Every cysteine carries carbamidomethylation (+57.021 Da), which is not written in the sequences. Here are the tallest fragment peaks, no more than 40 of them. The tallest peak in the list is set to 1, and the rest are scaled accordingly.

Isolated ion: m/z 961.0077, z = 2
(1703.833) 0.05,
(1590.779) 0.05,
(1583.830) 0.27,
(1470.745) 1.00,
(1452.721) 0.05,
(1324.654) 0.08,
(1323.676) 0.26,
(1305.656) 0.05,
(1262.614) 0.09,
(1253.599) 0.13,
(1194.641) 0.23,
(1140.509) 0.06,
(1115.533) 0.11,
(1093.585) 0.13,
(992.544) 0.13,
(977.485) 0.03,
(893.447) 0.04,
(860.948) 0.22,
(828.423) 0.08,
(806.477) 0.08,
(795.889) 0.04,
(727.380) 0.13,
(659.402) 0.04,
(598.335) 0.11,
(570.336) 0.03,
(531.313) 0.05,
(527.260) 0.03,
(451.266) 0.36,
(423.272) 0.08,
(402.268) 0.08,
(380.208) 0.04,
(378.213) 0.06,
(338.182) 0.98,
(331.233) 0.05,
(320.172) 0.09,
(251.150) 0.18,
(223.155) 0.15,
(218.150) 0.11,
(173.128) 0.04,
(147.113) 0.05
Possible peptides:
1) TVHIFETTGEFKEAIAK (99%)
PTMs: none
Formula: C88H137N21O27
Cleavages seen: 14 of 16
Protein: Thioredoxin domain-containing protein (SMACR_04684, A0A8S8ZNI7)
Location: 39-55
Organism: Sordaria macrospora
Neutral mass: 1920.001 Da
Assigned peaks: 147.113 y1, 173.128 a2, 218.150 y2, 223.155 int HI-28, 251.150 int HI, 320.172 b3-18, 331.233 y3, 338.182 b3, 402.268 y4, 423.272 a4, 451.266 b4, 527.260 int HIFE, 531.313 y5, 570.336 a5, 598.335 b5, 659.402 y6, 727.380 b6, 795.889 b14^2, 806.477 y7, 828.423 b7, 860.948 y15^2, 992.544 y9, 1093.585 y10, 1115.533 b10, 1194.641 y11, 1262.614 b11, 1305.656 y12-18, 1323.676 y12, 1452.721 y13-18, 1470.745 y13, 1583.830 y14, 1590.779 b14

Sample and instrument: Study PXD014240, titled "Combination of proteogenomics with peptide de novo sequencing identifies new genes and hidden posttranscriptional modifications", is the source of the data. Species sampled: Sordaria macrospora. Sample conditions: strain: R19027 (wild type); genotype: wild type; genome: PRJNA391581; material: mycelium; time: 7 days; medium: BMM liquid medium; method: trypsin digestion, pH 8. The digest was prepared with trypsin.